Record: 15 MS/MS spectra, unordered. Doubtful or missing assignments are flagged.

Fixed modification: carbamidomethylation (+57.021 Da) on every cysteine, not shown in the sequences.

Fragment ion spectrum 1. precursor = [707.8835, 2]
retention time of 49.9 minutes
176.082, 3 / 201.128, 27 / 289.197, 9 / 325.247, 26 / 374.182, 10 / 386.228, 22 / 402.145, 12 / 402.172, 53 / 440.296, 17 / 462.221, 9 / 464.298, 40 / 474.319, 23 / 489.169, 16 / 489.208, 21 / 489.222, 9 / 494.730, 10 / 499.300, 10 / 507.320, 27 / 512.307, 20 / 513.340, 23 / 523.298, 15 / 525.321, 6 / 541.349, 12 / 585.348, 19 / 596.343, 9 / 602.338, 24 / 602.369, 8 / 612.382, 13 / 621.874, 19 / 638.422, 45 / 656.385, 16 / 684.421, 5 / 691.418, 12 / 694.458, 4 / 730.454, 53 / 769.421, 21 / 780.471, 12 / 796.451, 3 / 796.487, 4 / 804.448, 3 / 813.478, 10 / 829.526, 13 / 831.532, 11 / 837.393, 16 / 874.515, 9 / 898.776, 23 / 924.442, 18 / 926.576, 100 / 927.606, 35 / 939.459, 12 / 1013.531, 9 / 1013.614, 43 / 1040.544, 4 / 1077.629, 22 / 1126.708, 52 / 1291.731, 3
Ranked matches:
- [Acetyl]-MDLSPVKEALAAK, high
Precursor neutral mass: 1413.752 Da
Marked peaks: [(201.128, "y2-NH3+"), (374.182, "a3+"), (402.172, "b3+"), (489.208, "b4+"), (730.454, "y7+"), (829.526, "y8+"), (926.576, "y9+"), (1013.614, "y10+"), (1126.708, "y11+")]

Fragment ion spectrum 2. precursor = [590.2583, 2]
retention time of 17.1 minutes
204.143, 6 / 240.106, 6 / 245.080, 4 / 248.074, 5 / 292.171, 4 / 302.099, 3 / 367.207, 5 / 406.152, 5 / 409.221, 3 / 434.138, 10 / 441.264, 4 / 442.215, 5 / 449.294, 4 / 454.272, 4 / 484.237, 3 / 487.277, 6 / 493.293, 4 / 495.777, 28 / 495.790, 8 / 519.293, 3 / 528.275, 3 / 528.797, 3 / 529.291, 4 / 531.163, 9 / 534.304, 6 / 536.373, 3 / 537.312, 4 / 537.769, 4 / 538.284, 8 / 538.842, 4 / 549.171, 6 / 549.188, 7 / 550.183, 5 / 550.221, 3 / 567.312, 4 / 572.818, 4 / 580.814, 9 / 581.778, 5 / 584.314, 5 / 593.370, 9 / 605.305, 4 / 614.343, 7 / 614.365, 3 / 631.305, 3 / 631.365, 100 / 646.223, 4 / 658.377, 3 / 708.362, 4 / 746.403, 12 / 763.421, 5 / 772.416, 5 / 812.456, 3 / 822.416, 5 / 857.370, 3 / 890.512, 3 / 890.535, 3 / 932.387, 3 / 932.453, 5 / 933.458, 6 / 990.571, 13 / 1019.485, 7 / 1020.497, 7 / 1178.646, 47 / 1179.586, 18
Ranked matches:
- CSGEDPPVYR, very high
Precursor neutral mass: 1178.502 Da
Marked peaks: [(248.074, "b2+"), (302.099, "int GED"), (434.138, "b4+"), (531.163, "b5-H2O+"), (534.304, "y4+"), (549.171, "b5+"), (614.343, "y5-NH3+"), (631.365, "y5+"), (646.223, "b6+"), (746.403, "y6+"), (932.453, "y8+"), (1019.485, "y9+"), (1020.497, "y9+ M+1")]

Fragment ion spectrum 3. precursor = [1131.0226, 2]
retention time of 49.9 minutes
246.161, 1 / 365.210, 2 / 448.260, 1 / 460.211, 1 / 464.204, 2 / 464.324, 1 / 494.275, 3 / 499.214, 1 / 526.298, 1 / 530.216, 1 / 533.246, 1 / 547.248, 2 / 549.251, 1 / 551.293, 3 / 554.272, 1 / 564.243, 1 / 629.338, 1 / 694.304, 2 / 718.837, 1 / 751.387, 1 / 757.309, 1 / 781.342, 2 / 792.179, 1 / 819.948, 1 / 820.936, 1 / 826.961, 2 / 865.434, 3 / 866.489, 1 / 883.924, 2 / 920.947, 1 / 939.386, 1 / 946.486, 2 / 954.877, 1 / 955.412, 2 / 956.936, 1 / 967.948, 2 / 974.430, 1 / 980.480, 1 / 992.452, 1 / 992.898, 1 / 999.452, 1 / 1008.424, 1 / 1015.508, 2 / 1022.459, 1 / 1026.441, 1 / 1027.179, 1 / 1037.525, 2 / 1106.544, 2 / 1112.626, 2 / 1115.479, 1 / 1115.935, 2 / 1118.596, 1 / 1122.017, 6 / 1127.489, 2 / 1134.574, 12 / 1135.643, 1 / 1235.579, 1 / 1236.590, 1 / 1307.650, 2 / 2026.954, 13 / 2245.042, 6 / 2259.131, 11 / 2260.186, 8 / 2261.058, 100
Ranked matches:
- FSWGSFNEATPTANEAGTFAR, high
Precursor neutral mass: 2260.031 Da
Marked peaks: [(246.161, "y2+"), (460.211, "b4-H2O+"), (494.275, "y4+"), (551.293, "y5+"), (694.304, "b6-H2O+"), (751.387, "y7+"), (865.434, "y8+"), (883.924, "y17-NH3++"), (920.947, "y18++"), (955.412, "b8+"), (1008.424, "b9-H2O+"), (1026.441, "b9+"), (1037.525, "y10+"), (1122.017, "precursor-H2O++"), (1127.489, "b10+"), (1134.574, "y11+"), (1235.579, "y12+"), (1236.590, "y12+ M+1"), (2026.954, "y19+"), (2261.058, "precursor+")]

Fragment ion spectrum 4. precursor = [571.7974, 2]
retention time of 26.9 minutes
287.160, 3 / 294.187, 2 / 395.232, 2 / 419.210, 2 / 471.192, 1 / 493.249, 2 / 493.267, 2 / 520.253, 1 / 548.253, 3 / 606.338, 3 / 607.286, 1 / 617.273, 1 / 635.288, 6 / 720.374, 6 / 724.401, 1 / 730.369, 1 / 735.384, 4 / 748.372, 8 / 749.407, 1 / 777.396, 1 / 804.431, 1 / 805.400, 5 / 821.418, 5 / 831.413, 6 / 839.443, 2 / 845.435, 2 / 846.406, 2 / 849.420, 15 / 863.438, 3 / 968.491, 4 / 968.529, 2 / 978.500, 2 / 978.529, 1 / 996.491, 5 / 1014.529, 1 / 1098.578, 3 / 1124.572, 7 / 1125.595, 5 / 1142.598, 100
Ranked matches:
- FRDESLTFK, very high
Precursor neutral mass: 1141.580 Da
Marked peaks: [(294.187, "y2+"), (395.232, "y3+"), (419.210, "b3+"), (548.253, "b4+"), (617.273, "b5-H2O+"), (635.288, "b5+"), (720.374, "a6+"), (724.401, "y6+"), (730.369, "b6-H2O+"), (748.372, "b6+"), (821.418, "y7-H2O+"), (831.413, "b7-H2O+"), (849.420, "b7+"), (968.491, "a8+"), (978.500, "y8-NH3+"), (996.491, "b8+"), (1142.598, "precursor+")]

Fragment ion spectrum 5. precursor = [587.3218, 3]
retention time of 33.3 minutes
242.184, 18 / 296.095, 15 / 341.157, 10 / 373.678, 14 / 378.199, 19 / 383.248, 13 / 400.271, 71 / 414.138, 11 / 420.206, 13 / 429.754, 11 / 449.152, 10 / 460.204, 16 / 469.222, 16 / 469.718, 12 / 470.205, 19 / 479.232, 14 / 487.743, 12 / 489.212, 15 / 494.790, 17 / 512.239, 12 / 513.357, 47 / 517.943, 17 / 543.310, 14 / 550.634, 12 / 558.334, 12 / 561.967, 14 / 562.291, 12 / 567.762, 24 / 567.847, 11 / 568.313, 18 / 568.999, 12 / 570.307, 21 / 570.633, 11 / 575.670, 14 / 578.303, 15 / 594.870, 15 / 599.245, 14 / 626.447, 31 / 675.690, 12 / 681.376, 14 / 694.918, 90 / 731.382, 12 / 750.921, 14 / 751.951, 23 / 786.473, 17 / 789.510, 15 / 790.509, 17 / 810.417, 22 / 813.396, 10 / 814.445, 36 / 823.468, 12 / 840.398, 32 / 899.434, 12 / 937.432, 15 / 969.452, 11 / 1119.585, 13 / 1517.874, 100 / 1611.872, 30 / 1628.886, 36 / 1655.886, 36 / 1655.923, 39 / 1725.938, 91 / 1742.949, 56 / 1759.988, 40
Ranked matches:
- NQESNRLEYLIPKR, very high
Precursor neutral mass: 1758.944 Da
Marked peaks: [(383.248, "y3-NH3+"), (400.271, "y3+"), (513.357, "y4+"), (567.762, "b9++"), (626.447, "y5+"), (694.918, "y11++"), (750.921, "y12-NH3++"), (789.510, "y6+"), (814.445, "y13-H2O++"), (823.468, "y13++"), (1517.874, "y12+"), (1628.886, "y13-NH3+")]

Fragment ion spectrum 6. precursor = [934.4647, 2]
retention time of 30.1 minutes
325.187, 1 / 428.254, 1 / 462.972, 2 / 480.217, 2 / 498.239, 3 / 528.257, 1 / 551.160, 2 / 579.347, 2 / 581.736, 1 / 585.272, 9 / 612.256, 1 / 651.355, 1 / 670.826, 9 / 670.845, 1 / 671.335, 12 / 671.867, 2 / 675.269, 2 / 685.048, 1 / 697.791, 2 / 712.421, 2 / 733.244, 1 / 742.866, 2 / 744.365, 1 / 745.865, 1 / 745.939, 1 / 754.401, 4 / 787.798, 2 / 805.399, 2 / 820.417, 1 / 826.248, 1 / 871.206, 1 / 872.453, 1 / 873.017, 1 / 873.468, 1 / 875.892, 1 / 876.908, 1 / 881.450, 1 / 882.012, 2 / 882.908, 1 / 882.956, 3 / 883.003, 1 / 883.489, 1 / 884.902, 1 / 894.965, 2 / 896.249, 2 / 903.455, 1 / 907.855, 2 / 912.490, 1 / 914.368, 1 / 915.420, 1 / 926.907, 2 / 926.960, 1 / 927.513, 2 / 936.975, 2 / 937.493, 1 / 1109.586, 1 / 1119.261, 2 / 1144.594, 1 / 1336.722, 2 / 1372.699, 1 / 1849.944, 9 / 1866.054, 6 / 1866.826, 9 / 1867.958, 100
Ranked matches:
- SATTHSPLNSLVNENQR, low
Precursor neutral mass: 1866.915 Da
Marked peaks: [(480.217, "b5-H2O+"), (498.239, "b5+"), (528.257, "y4-H2O+"), (585.272, "b6+"), (745.865, "y13-NH3++"), (872.453, "y7+")]

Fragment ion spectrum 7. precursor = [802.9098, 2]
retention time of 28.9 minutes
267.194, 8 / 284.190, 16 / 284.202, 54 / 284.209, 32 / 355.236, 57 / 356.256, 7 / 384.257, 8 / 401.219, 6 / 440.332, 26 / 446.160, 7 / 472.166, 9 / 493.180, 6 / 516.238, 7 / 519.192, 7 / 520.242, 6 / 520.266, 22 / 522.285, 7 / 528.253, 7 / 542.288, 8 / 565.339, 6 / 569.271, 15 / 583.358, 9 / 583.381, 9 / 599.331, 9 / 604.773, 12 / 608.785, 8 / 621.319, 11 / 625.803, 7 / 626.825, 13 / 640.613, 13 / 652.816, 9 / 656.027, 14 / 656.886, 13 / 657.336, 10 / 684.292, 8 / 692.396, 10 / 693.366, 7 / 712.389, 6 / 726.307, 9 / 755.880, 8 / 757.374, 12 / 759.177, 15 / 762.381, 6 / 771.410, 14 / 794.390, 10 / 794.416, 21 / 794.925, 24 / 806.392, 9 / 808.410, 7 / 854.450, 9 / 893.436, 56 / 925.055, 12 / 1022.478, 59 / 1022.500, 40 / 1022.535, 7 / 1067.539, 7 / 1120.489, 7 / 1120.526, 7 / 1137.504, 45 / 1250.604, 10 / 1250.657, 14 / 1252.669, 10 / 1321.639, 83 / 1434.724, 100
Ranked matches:
- GILAIDESNATCGKR, very high
Precursor neutral mass: 1603.805 Da
Marked peaks: [(284.202, "b3+"), (355.236, "b4+"), (520.266, "y4+"), (565.339, "b6-H2O+"), (583.358, "b6+"), (621.319, "y5+"), (625.803, "y11++"), (652.816, "y12-NH3++"), (712.389, "b7+"), (794.390, "precursor-NH3++"), (806.392, "y7+"), (893.436, "y8+"), (1022.478, "y9+"), (1067.539, "b11-H2O+"), (1120.489, "y10-NH3+"), (1137.504, "y10+"), (1250.604, "y11+"), (1321.639, "y12+"), (1434.724, "y13+")]

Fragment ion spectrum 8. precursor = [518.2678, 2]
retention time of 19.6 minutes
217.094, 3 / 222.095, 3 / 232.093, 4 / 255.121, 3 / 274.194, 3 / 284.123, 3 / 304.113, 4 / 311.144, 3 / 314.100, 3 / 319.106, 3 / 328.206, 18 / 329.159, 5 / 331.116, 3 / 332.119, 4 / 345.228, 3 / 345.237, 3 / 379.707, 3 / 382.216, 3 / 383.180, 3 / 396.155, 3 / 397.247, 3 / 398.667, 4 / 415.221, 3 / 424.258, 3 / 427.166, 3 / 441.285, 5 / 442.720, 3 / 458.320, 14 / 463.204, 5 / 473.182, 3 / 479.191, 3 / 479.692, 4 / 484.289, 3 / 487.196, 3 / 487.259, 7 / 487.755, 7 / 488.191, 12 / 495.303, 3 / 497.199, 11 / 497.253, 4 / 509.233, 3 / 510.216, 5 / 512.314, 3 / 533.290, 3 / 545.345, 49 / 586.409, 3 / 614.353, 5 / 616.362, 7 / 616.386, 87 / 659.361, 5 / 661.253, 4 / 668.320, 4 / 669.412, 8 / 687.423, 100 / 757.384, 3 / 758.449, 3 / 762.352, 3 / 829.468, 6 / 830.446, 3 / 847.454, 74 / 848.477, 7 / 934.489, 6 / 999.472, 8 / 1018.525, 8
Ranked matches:
- TSCAASLAVR, very high
Precursor neutral mass: 1034.521 Da
Marked peaks: [(274.194, "y2+"), (345.228, "y3+"), (415.221, "y8-H2O++"), (441.285, "y4-NH3+"), (458.320, "y4+"), (473.182, "b5-H2O+"), (545.345, "y5+"), (616.386, "y6+"), (669.412, "y7-H2O+"), (687.423, "y7+"), (762.352, "b8+"), (847.454, "y8+"), (934.489, "y9+")]

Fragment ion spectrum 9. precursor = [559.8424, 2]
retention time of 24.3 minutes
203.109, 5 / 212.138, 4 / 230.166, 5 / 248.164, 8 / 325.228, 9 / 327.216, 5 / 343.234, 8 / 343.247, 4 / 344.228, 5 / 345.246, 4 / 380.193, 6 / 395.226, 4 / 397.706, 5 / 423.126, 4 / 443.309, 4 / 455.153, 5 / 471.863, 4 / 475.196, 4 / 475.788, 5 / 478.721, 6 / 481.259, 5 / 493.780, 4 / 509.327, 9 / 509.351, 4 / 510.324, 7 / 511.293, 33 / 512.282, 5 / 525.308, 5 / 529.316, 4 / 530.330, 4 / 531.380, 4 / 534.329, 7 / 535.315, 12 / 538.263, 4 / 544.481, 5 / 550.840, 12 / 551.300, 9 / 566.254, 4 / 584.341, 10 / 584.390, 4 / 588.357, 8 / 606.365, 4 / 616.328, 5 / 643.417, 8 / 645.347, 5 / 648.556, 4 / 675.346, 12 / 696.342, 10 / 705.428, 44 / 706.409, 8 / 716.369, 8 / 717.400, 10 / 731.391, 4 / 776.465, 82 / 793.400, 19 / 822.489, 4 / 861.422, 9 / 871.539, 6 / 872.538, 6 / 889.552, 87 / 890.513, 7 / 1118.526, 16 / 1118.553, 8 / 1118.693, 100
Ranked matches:
- TKLAGLTSVTK, very high
Precursor neutral mass: 1117.670 Da
Marked peaks: [(248.164, "y2+"), (325.228, "b3-H2O+"), (509.327, "y10++"), (535.315, "y5+"), (550.840, "precursor-H2O++"), (584.390, "b6+"), (705.428, "y7+"), (776.465, "y8+"), (871.539, "b9+"), (889.552, "y9+"), (1118.693, "precursor+")]

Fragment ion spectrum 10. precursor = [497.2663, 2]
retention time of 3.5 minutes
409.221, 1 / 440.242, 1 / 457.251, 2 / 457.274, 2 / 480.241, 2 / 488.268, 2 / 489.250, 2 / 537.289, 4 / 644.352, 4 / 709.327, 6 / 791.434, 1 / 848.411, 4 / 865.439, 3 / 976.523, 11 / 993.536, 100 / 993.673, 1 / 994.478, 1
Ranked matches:
- KRGDQSFR, high
Precursor neutral mass: 992.518 Da
Marked peaks: [(409.221, "y3+"), (457.251, "b4+"), (488.268, "precursor-H2O++"), (709.327, "y6+"), (848.411, "y7-NH3+"), (865.439, "y7+")]

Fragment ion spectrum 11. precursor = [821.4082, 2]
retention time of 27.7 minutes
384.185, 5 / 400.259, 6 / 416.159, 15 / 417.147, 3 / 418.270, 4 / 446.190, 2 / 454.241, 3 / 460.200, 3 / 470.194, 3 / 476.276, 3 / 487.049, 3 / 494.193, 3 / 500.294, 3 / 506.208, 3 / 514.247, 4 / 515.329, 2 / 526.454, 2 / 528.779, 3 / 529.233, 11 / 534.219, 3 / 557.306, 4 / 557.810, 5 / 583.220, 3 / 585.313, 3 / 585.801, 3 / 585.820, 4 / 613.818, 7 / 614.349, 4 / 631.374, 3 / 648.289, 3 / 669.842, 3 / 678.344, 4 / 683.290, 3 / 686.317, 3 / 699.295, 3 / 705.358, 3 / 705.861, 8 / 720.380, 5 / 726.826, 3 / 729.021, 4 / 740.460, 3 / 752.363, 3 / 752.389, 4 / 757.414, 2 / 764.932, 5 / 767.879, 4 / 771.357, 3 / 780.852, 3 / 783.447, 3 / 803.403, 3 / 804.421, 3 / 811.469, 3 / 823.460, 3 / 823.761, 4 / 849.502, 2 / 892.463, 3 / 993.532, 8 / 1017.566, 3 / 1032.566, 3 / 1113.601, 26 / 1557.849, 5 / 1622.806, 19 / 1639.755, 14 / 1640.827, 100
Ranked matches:
- GENDLPGLTDTEKPR, low
Precursor neutral mass: 1640.802 Da
Marked peaks: [(529.233, "b5+"), (557.306, "y10++"), (557.810, "y10++ M+1"), (683.290, "b7+"), (1113.601, "y10+")]

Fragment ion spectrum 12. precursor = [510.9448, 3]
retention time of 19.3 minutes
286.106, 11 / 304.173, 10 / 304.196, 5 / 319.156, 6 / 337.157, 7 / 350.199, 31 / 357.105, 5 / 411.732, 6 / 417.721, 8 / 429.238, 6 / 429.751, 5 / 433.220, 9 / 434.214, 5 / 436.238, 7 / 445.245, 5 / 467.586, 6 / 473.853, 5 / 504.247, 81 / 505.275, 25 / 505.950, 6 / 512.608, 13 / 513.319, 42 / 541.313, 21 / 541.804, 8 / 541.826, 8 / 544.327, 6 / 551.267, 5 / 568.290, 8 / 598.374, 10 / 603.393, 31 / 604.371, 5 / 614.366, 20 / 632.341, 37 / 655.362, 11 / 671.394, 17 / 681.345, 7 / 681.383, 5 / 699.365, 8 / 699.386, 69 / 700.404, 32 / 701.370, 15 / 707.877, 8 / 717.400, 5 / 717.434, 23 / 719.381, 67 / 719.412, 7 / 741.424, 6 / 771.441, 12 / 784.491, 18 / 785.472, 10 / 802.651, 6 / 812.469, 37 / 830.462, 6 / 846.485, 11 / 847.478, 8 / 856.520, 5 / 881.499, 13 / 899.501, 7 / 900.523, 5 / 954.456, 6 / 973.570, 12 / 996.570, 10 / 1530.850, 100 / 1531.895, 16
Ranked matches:
- VRDGLTGLSKAEER, high
Precursor neutral mass: 1529.813 Da
Marked peaks: [(350.199, "b7++"), (436.238, "y8-H2O++"), (445.245, "y8++"), (504.247, "y4+"), (505.275, "precursor-NH3+++"), (513.319, "a5+"), (541.313, "b5+"), (632.341, "y5+"), (671.394, "a7+"), (681.383, "b7-H2O+"), (699.386, "b7+"), (701.370, "y6-H2O+"), (707.877, "y13-NH3++"), (719.381, "y6+"), (812.469, "b8+"), (881.499, "b9-H2O+"), (899.501, "b9+")]

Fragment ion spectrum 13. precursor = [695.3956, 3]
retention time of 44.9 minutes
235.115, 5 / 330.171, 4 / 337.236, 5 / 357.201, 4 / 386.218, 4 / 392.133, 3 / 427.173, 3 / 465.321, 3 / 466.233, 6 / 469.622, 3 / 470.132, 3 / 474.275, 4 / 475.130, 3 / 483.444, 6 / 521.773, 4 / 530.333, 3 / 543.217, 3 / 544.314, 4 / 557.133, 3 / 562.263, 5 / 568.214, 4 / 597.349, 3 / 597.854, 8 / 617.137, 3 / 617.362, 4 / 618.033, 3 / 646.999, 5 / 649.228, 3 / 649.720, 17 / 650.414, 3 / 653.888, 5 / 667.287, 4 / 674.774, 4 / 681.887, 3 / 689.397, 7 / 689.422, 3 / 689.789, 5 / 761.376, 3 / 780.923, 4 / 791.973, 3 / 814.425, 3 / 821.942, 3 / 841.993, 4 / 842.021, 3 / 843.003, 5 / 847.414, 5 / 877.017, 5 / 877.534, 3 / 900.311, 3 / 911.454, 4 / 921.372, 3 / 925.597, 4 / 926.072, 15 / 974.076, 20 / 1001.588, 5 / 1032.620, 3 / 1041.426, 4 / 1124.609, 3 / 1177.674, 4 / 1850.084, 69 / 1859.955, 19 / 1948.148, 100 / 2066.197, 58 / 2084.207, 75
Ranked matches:
- HPPAVYLLPPAREQLNLR, high
Precursor neutral mass: 2083.165 Da
Marked peaks: [(597.349, "y10++"), (617.362, "y16+++"), (649.720, "y17+++"), (653.888, "y11++"), (689.397, "precursor-H2O+++"), (791.973, "y13++"), (841.993, "b15++"), (877.017, "y15++"), (974.076, "y17++"), (1850.084, "y16+"), (2084.207, "precursor+")]

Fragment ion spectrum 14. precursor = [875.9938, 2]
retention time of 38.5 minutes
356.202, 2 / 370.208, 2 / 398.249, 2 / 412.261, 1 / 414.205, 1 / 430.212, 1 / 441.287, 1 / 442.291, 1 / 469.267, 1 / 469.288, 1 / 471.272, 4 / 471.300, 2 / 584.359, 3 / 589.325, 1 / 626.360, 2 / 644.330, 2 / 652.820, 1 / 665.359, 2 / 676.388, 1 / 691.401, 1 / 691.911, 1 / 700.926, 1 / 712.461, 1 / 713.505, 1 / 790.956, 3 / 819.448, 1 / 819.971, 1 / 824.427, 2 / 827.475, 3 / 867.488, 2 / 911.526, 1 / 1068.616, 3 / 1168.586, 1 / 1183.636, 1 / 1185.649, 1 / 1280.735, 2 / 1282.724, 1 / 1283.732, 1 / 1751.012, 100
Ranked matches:
- IGQAVVDIQDKIPQAR, very high
Precursor neutral mass: 1749.973 Da
Marked peaks: [(370.208, "b4+"), (441.287, "a5+"), (469.267, "y8-H2O++"), (469.288, "b5+"), (471.272, "y4+"), (584.359, "y5+"), (665.359, "b7-H2O+"), (691.401, "y12++"), (712.461, "y6+"), (790.956, "y14++"), (819.448, "y15++"), (827.475, "y7+"), (867.488, "precursor-NH3++"), (1068.616, "y9+"), (1183.636, "y10+"), (1280.735, "b12+"), (1282.724, "y11+"), (1283.732, "y11+ M+1")]

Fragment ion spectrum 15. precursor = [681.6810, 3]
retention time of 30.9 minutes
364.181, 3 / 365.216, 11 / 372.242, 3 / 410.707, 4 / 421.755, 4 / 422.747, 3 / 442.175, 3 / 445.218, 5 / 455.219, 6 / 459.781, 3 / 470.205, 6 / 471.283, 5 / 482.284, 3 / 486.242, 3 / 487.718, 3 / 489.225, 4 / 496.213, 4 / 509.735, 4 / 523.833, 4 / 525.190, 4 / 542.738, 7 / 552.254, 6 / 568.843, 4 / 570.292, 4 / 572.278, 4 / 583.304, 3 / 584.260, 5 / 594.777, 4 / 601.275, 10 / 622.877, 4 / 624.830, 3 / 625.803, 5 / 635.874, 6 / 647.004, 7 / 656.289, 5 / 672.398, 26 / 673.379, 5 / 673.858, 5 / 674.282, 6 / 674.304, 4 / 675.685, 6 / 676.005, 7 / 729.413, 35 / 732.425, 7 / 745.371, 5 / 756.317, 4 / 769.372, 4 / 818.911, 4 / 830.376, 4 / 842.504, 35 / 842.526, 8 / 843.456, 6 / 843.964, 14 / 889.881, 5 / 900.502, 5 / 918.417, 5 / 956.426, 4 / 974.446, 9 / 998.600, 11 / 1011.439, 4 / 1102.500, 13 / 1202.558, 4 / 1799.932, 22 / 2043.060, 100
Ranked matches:
- DKNNSDVGSGAGVLGPWNKK, high
Precursor neutral mass: 2042.021 Da
Marked peaks: [(365.216, "y6++"), (421.755, "y7++"), (471.283, "y8++"), (487.718, "b10++"), (542.738, "b12-H2O++"), (601.275, "b13++"), (672.398, "y5+"), (674.282, "b6+"), (675.685, "precursor-H2O+++"), (676.005, "precursor-NH3+++"), (729.413, "y6+"), (756.317, "b7-NH3+"), (818.911, "b17-H2O++"), (830.376, "b8+"), (842.504, "y7+"), (843.456, "y17++"), (956.426, "b10-H2O+"), (974.446, "b10+"), (998.600, "y9+"), (1102.500, "b12+"), (1799.932, "y18+"), (2043.060, "precursor+")]

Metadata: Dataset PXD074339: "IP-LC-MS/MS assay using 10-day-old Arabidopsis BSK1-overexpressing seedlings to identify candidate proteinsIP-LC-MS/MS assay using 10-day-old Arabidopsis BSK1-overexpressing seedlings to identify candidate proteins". The biological source of the sample is Arabidopsis thaliana. Cleaved with trypsin. Fragment spectra were generated by CID and measured on timsTOF Pro.